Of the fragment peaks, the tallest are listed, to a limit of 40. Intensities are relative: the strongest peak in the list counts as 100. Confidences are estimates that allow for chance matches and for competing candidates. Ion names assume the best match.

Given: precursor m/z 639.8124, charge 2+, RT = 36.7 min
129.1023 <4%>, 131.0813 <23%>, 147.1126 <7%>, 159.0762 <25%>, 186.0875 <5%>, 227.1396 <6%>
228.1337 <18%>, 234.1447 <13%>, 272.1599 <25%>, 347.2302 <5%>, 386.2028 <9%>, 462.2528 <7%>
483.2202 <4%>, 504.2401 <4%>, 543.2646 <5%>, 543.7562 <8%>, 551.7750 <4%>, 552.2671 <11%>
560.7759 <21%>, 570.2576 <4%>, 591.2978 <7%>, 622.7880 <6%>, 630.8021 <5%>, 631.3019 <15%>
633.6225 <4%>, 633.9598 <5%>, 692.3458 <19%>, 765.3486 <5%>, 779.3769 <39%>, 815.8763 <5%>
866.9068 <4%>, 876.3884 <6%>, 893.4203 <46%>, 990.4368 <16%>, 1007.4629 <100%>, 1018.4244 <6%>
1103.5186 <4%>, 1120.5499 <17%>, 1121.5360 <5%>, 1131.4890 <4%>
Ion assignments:
mz,ion
129.1023,y1-18
131.0813,a2
147.1126,y1
159.0762,b2
228.1337,int. IN
234.1447,y2
272.1599,b3
347.2302,y3
386.2028,b4
462.2528,y4
483.2202,b5-17
504.2401,y9^2
551.7750,y10-18^2
552.2671,y10-17^2
560.7759,y10^2
591.2978,y5
630.8021,precursor-18^2
631.3019,precursor-17^2
692.3458,y6
779.3769,y7
876.3884,y8-17
893.4203,y8
990.4368,y9-17
1007.4629,y9
1103.5186,y10-17
1120.5499,y10
Likeliest peptide: SAINNSTEDLSK
P(correct): 0.99
Monoisotopic mass: 1277.6099 Da | Precursor mass error: +0.3 ppm | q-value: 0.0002 | Observed mass: 1277.610 Da

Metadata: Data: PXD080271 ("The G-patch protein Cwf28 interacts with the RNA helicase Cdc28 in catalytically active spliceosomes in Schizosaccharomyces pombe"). Sample organism: Schizosaccharomyces pombe. Sample details: strain: h- cwf28-TAP::KanMX4; genotype: Cwf28 C-terminally TAP-tagged; material: tandem affinity purification eluate from cells; treatment: bait: Cwf28-TAP; medium: YE + 5S, 32 °C; extract: tandem affinity purification, tryptic digest. The sample was digested using trypsin. Tandem mass spectra were obtained on LTQ Orbitrap Elite by means of HCD fragmentation.